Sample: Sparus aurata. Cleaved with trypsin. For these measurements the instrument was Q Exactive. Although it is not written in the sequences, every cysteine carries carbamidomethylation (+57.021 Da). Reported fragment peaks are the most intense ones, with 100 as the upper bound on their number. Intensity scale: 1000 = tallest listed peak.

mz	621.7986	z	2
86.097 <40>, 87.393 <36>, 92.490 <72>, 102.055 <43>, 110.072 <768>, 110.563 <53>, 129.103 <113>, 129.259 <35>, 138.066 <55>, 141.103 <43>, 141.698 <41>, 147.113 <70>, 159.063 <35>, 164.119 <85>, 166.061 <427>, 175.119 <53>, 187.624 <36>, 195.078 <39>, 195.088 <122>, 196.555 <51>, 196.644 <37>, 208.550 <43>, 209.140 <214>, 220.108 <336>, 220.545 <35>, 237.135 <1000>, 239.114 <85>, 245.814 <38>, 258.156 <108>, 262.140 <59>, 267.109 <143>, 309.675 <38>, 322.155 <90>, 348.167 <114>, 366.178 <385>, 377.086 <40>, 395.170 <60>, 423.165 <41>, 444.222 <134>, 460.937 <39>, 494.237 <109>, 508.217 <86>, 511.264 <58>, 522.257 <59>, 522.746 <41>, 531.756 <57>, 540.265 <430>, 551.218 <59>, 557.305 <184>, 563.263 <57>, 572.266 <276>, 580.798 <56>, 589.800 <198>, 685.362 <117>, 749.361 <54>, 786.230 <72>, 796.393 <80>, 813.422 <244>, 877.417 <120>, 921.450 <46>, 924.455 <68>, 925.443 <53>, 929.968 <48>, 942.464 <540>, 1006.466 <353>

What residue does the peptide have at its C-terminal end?
Arginine, symbol R.

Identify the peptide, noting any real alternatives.
VHEQQLGEM[+15.9949]R
Chance of being right: 0.99

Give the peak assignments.
- 175.119: y(1)
- 322.155: y(2)
- 508.217: y(4)
- 749.361: y(6)
- 877.417: y(7)
- 1006.466: y(8)
- 572.266: y(9) 2+
- 237.135: b(2)
- 366.178: b(3)
- 494.237: b(4)
- 921.450: b(8)
- 258.156: y(2)-CH4SO
- 444.222: y(4)-CH4SO
- 557.305: y(5)-CH4SO
- 685.362: y(6)-CH4SO
- 813.422: y(7)-CH4SO
- 942.464: y(8)-CH4SO
- 540.265: y(9)-CH4SO 2+
- 563.263: y(9)-H2O 2+
- 348.167: b(3)-H2O
- 209.140: a(2)
- 589.800: prec-CH4SO 2+
- 239.114: HE-CO internal
- 267.109: HE internal
- 395.170: HEQ internal
- 86.097: Imm-L/I
- 102.055: Imm-E
- 110.072: Imm-H

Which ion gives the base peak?
That's b(2) at m/z 237.135, in other words the first 2 residues (VH), charge 1+.

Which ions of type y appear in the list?
y1, y2, y4, y6, y7, y8 and y9.